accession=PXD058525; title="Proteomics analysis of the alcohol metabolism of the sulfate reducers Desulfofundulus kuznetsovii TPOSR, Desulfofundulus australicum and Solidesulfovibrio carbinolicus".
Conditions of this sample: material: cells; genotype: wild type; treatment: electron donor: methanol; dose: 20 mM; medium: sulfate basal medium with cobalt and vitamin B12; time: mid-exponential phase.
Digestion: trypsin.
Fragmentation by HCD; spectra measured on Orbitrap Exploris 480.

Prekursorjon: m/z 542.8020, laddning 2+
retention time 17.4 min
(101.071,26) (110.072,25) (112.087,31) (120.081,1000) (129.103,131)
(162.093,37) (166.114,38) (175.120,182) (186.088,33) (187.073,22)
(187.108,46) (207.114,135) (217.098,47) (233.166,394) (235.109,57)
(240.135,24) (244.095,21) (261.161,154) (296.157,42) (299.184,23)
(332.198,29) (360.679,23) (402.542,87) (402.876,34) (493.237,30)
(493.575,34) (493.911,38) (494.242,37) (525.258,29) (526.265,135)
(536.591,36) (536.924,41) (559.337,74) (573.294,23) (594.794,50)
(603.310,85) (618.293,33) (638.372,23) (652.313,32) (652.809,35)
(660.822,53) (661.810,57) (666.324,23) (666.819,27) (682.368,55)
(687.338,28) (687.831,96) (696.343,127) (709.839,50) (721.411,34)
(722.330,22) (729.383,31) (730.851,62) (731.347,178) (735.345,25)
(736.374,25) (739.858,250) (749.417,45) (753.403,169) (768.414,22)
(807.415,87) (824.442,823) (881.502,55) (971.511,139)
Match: LFAARPPAGQG
Assignment confidence: very strong
Theoretical neutral mass: 1083.5825 Da | Intensity explained: 56% | Cleavages seen: 6 of 10 | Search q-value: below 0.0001 | From protein: cysteine synthase (C3Y92_06805, A0A4P6HZV0) | Measured neutral mass: 1083.589 Da | Order not fixed by the main ion series: P6-G9, Q10-G11
Peak assignments: 101.071 (Imm-Q), 112.087 (Imm-R-NH3), 120.081 (Imm-F), 186.088 (y2-H2O), 187.073 (y2-NH3), 233.166 (a2), 244.095 (y3-NH3), 261.161 (b2), 299.184 (internal AAR), 332.198 (b3), 526.265 (y6), 559.337 (b5), 682.368 (y7), 736.374 (y8-NH3), 753.403 (y8), 807.415 (y9-NH3), 824.442 (y9), 881.502 (b9), 971.511 (y10)